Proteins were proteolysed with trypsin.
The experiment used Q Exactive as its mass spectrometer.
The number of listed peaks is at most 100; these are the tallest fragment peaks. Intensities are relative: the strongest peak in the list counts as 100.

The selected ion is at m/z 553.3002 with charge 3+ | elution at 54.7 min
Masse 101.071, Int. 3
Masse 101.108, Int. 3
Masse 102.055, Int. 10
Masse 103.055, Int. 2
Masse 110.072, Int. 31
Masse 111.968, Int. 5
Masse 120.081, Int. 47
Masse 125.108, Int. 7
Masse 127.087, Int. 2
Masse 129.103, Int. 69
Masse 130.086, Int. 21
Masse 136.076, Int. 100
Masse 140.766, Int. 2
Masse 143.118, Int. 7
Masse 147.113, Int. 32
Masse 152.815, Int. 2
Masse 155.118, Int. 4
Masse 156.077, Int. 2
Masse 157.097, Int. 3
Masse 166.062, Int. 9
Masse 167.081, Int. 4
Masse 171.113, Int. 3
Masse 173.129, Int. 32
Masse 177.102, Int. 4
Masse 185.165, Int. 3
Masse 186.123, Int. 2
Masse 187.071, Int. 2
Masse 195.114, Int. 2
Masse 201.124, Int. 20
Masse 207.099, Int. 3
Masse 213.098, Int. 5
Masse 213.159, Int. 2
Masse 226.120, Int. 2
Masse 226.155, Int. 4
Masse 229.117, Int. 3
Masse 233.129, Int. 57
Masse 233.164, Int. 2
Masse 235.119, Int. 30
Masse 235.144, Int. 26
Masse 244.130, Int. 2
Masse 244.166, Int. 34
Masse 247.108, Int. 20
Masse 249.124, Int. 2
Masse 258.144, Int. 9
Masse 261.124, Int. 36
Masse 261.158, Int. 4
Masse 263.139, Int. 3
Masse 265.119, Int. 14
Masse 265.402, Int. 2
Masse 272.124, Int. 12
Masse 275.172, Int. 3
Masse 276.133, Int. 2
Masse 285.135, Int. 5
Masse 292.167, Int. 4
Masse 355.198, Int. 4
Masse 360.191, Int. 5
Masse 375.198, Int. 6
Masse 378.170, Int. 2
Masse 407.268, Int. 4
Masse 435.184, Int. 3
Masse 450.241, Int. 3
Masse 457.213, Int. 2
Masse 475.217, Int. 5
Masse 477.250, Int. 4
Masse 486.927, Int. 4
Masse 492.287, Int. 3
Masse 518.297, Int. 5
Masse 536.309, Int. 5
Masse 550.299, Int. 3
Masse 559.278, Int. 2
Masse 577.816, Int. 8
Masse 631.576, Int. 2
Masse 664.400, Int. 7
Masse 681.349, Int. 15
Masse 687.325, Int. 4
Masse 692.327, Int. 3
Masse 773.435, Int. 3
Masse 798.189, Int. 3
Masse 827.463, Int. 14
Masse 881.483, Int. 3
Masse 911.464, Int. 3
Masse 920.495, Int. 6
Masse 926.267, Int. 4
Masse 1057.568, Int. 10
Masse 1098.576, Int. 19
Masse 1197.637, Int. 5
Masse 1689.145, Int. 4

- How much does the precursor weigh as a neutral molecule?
  First m/z − 1.00728, then × 3: 1656.879 Da.

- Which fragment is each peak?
  147.113: y1 +K | 407.268: y3 +FL | 536.309: y4 +E | 664.400: y5 +K | 827.463: y6 +Y | 492.287: y8++ +GV | 1098.576: y9 +D | 1197.637: y10 +V | 201.124: b2 +LS | 129.103: y1-H2O | 130.086: y1-NH3 | 518.297: y4-H2O | 173.129: a2 | 272.124: int VDG | 360.191: int PYV | 475.217: int PYVD | 101.108: K immonium | 102.055: E immonium | 120.081: F immonium | 136.076: Y immonium

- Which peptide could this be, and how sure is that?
  LSPYVDGVYKEFLK
Confidence: 99%

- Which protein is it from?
  Peptidase, M24 (TPE_1651, S6A0D7, Treponema pedis), residues 570 to 583.

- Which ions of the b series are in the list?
  b2.

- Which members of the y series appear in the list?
  y1, y3, y4, y5, y6, y8, y9 and y10.

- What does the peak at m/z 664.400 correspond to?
  The identity of the m/z 664.400 peak is y5: the last 5 residues (KEFLK), charge 1+.